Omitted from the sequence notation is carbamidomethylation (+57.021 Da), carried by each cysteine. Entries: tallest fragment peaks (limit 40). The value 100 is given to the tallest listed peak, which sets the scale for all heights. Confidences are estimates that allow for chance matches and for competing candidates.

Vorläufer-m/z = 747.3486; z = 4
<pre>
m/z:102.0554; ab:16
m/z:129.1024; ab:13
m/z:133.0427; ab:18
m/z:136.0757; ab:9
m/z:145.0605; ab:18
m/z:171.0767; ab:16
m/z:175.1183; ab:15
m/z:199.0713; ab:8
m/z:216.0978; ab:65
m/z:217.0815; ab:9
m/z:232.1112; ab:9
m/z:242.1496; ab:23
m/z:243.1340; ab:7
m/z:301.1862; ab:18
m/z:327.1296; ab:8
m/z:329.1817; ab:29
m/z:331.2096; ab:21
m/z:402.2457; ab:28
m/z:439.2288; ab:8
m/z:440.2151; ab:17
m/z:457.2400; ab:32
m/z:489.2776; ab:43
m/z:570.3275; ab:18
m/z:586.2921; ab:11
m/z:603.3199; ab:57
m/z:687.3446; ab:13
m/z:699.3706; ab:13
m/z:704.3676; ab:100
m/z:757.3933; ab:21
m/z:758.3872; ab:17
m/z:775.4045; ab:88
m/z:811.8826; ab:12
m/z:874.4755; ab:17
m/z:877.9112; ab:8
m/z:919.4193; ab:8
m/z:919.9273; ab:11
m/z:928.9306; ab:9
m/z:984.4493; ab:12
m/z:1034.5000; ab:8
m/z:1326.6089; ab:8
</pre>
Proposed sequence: SGALQIESSEETDQGKYECVATNSAGVR [99%]
PTMs: only the fixed ones | Precursor error: +1.0 ppm | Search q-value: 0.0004 | Precursor neutral mass: 2985.365 Da
Matched peaks: y7 at 704.37; y8 at 775.40; b3 at 216.10; y6 at 603.32; y5 at 489.28; b5 at 457.24; b4 at 329.18; y4 at 402.25; int LQ at 242.15; y8-18 at 757.39; y3 at 331.21; imm C(cam) at 133.04; b2 at 145.06; a4 at 301.19; b6 at 570.33; b5-17 at 440.22; y9 at 874.48; imm E at 102.06; y1 at 175.12; y7-17 at 687.34; b7 at 699.37; y15-17^2+ at 811.88; y6-17 at 586.29; y17-17^2+ at 919.93; int ES at 217.08; imm Y at 136.08; b5-18 at 439.23; y12 at 1326.61; int ES-18 at 199.07; y10 at 1034.50; y16^2+ at 877.91; y17-18^2+ at 919.42; int IE at 243.13

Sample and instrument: Species listed for the study: Mus musculus and Rattus norvegicus. The proteins underwent trypsin digestion.